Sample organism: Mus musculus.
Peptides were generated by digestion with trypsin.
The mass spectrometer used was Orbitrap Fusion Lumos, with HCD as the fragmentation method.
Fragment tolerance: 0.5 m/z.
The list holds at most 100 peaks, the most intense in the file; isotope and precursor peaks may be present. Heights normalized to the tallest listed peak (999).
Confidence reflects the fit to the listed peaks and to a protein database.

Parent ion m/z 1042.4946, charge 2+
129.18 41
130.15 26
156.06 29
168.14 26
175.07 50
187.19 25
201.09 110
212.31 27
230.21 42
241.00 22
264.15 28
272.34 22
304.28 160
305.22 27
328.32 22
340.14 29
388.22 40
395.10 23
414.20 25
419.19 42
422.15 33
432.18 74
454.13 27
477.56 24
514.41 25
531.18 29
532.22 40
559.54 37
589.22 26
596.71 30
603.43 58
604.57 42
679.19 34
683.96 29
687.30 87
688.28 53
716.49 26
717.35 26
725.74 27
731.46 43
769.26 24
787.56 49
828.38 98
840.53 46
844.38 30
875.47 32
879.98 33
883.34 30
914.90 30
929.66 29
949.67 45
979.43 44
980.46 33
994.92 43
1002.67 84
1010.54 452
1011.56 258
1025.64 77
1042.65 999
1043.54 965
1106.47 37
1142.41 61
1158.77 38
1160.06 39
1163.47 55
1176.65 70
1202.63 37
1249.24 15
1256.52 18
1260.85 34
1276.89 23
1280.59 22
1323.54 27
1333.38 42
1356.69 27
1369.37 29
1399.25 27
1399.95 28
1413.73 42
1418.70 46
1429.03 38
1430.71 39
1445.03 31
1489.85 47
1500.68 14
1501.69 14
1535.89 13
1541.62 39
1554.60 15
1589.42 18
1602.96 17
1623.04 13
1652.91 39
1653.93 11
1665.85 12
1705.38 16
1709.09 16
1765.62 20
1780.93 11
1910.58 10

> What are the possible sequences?
KTSDVETM[+15.9949]SSQSALALDER, probability 99%

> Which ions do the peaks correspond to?
y1	175.07
y2	304.28
y3	419.19
y5	603.43
y6	716.49
y7	787.56
y9	1002.67
y11	1176.65
y15	1652.91
b2	230.21
b4	432.18
b16	1665.85
b17	1780.93
y11-H2O	1158.77
b2-H2O	212.31
b4-H2O	414.20
b12-NH3	1280.59
y15 isotope	1653.93

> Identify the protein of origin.
Microtubule-associated protein 1B (Map1b, P14873), residues 1472 to 1490.

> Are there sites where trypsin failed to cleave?
Count: 1. Location: after K1.